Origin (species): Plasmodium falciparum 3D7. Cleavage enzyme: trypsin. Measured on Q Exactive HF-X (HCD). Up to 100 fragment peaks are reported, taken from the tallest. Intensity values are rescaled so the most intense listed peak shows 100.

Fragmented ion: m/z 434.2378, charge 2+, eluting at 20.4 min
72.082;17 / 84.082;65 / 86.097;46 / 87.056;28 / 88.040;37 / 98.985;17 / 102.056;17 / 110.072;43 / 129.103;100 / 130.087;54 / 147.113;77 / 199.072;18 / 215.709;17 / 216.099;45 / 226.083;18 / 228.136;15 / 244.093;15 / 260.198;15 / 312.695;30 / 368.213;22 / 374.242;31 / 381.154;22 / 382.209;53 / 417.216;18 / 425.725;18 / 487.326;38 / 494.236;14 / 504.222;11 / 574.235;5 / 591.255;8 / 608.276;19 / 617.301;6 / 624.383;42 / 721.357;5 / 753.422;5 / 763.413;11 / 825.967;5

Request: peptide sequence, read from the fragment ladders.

For the precursor at m/z 434.2378 in charge state 2+, the neutral mass is 866.461 Da.

y ladder (C-terminus first), start = water + proton (19.018):
y1 147.113: +128.095 = K
y2 260.198: +113.085 = L/I
y3 374.242: +114.044 = N
y4 487.326: +113.084 = L/I
y5 624.383: +137.057 = H
y6 753.422: +129.039 = E
Step from the last y ion to MH+: 114.05 = N

The b series goes from the N-terminus, and its starting value is a proton (1.007):
b2 244.093: +243.086 = a gap (could be D + Q, or E + N, or G + W, in either order)
b3 381.154: +137.061 = H
b4 494.236: +113.082 = L/I
b5 608.276: +114.040 = N
b6 721.357: +113.081 = L/I
What remains between the final b ion and the whole peptide (MH+, less water)? 128.10 = K

NEHINIK matches; calculated mass 866.461 Da. The steps do not tell L from I, so the letters chosen there are not shown by the ladders.

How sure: 99%
Marked peaks:
129.103	y1-H2O
147.113	y1
84.082	Imm-K-NH3
130.087	y1-NH3
86.097	Imm-L/I
216.099	a2
110.072	Imm-H
624.383	y5
487.326	y4
374.242	y3
312.695	y5++
87.056	a1
368.213	y6-H2O++
381.154	b3
608.276	b5
425.725	precursor-NH3++
226.083	b2-H2O
102.056	Imm-E
260.198	y2
228.136	int IN
244.093	b2
494.236	b4
591.255	b5-NH3
721.357	b6
753.422	y6